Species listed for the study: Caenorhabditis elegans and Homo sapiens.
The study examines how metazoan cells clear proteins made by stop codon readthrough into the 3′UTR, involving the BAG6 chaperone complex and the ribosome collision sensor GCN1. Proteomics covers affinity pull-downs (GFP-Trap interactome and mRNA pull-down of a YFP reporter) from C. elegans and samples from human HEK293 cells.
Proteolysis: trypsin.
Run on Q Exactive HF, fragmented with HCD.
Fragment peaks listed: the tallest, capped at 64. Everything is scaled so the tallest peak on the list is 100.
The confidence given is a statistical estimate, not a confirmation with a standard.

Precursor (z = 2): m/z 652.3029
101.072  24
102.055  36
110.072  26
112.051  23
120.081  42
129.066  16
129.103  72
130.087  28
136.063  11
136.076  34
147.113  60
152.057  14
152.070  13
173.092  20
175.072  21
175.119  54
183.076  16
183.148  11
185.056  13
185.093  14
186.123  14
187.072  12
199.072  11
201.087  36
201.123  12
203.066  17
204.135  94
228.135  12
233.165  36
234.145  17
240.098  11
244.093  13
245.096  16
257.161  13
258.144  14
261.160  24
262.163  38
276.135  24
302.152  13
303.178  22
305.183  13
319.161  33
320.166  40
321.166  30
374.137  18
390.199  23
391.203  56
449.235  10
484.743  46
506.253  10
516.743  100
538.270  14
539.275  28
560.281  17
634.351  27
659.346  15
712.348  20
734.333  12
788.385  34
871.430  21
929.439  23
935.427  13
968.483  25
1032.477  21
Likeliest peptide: EAAPM[+15.9949]EVQEQR
Confidence in the match: almost certain
Modifications: oxidation on M5
Monoisotopic mass: 1302.5874 Da
Error: +2.9 ppm
Matched intensity: 31%
Backbone bonds with an ion: 8 of 10
Source protein: RRM domain-containing protein (rbmx-2, Q18318)
Taxon: Caenorhabditis elegans
Measured neutral mass: 1302.591 Da
Order not fixed by the main ion series: E1-A2, Q8-E9
Peak identities:
ion	m/z
immonium Q	101.072
a1	102.055
a2	173.092
y1	175.119
b2-H2O	183.076
b2	201.087
y2	303.178
int(PM[+15.9949]E)	374.137
y8-CH4SO^2	484.743
y8^2	516.743
y4	560.281
y5	659.346
y6	788.385
y7-CH4SO	871.430
y7	935.427
y8-CH4SO	968.483
y8	1032.477